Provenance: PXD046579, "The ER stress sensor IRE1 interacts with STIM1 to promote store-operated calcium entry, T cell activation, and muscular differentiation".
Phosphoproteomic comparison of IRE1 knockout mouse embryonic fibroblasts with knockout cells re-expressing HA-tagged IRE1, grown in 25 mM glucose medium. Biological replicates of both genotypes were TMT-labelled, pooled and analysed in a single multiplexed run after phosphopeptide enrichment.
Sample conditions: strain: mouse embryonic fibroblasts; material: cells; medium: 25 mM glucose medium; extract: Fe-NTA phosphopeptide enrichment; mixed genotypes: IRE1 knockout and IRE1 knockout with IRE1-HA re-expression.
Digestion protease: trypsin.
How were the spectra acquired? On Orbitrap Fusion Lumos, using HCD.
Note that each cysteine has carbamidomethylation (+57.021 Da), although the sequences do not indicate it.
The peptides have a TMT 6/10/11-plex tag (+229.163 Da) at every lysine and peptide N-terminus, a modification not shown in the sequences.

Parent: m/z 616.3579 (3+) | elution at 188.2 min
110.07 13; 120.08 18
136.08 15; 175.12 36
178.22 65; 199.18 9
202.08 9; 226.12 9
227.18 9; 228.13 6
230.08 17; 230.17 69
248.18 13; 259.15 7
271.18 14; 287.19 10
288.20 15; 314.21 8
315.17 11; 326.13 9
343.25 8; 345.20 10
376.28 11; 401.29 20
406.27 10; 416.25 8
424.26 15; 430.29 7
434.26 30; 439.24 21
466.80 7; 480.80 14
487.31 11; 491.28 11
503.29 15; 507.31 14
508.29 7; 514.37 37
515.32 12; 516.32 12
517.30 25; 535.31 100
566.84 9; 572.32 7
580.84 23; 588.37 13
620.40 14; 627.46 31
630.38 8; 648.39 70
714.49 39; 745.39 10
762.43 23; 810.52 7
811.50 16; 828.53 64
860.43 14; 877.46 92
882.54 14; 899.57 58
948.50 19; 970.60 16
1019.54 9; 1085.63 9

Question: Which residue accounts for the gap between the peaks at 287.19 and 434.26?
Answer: gap=147.07; residue=phenylalanine (F); residue mass=147.07

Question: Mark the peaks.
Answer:
y1	175.12
y2	288.20
y3	401.29
y4	514.37
y5	627.46
y6	714.49
y7	828.53
y8	899.57
y9	970.60
y10	1085.63
b1	287.19
b2	434.26
b3	535.31
b4	648.39
b5	762.43
b6	877.46
b7	948.50
b8	1019.54
y2-NH3	271.18
y7-H2O	810.52
y7-NH3	811.50
y8-NH3	882.54
b2-H2O	416.25
b3-H2O	517.30
b4-H2O	630.38
b6-NH3	860.43
a2	406.27
a3	507.31
a4	620.40
int LL-CO	199.18
int NS	202.08
int LL	227.18
int LN	228.13
int ND	230.08
int SLL	314.21
int NSL	315.17
imm F	120.08
intact tag	230.17

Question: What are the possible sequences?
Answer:
* GFTLNDAANSLLIIR - near certain

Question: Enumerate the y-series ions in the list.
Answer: y1, y2, y3, y4, y5, y6, y7, y8, y9 and y10.